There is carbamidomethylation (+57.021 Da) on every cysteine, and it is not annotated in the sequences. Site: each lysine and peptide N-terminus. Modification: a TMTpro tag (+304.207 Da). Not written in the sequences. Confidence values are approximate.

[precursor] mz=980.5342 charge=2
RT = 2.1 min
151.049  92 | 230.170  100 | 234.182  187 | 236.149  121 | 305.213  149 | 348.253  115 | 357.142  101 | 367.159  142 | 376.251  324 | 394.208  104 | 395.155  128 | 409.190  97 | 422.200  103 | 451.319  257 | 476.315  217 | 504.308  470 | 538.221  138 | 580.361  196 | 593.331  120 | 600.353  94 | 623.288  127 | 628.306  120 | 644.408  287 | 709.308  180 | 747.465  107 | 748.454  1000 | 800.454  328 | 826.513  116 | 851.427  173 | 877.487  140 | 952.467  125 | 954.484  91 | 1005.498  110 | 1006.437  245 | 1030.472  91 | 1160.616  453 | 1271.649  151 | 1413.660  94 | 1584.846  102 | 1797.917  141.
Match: AQPAQPADEPAEK
Estimated probability: 0.99
PTMs: only the fixed ones; Calculated monoisotopic mass: 1959.0559 Da; Backbone bonds with an ion: 7 of 12; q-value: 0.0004; Protein's organism: Homo sapiens; Measured neutral mass: 1959.054 Da; Order taken from the database: P3-Q5, P6-D8, P10-A11
Peak identities: cleaved tag at 305.213, a1 at 348.253, b1 at 376.251, int(PAQP) at 394.208, y1 at 451.319, a2 at 476.315, b2 at 504.308, y2 at 580.361, y4 at 748.454, b5 at 800.454, y5 at 877.487, y8 at 1160.616, y9-NH3 at 1271.649, y12 at 1584.846

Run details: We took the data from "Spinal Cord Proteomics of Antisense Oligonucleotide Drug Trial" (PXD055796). organism=Homo sapiens. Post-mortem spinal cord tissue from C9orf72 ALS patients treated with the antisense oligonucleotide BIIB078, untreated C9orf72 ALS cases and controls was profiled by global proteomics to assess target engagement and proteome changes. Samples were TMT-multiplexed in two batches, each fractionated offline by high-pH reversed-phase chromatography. Sample details: run type: fraction series; material: spinal cord tissue; extract: high-pH reversed-phase peptide fraction; fraction: 49. The peptides result from digestion with trypsin. Mass spectrometer Orbitrap Astral, fragmentation HCD.